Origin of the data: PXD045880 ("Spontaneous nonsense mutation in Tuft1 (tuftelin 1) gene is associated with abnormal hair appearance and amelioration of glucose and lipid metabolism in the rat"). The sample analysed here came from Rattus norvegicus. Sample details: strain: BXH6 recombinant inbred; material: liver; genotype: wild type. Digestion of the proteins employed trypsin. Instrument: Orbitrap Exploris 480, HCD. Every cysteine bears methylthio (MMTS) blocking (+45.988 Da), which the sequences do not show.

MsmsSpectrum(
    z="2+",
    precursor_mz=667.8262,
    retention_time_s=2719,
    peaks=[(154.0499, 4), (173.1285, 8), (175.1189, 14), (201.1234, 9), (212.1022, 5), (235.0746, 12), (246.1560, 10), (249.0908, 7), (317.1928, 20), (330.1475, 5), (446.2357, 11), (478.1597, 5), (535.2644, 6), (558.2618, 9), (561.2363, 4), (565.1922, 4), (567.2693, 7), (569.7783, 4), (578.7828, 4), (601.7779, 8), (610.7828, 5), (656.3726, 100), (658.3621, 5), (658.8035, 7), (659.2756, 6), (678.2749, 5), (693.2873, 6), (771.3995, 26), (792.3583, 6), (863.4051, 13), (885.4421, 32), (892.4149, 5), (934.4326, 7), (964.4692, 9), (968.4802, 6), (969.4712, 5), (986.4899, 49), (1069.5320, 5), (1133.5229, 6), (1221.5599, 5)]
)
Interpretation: LGTEAAVMEEER
Confidence: 0.90
Modifications: none
Elemental formula: C54H91N15O22S
Theoretical neutral mass: 1333.6184 Da
Error: +14.6 ppm
Matched intensity: 12%
Backbone bonds with an ion: 6 of 11
Order not shown by the fragments: G2-E4, M8-E11
Assignments: 175.12 [y1], 658.80 [parent-H2O++], 693.29 [y5], 792.36 [y6], 863.41 [y7], 934.43 [y8], 1221.56 [y11]
Likely also present: LSM[Oxidation]TNDPLEAAR (2+, m/z 667.32): 201.12 [b2], 246.16 [y2], 317.19 [y3], 446.24 [y4], 656.37 [y6], 678.27 [b6], 771.40 [y7], 885.44 [y8], 986.49 [y9], 1133.52 [y10]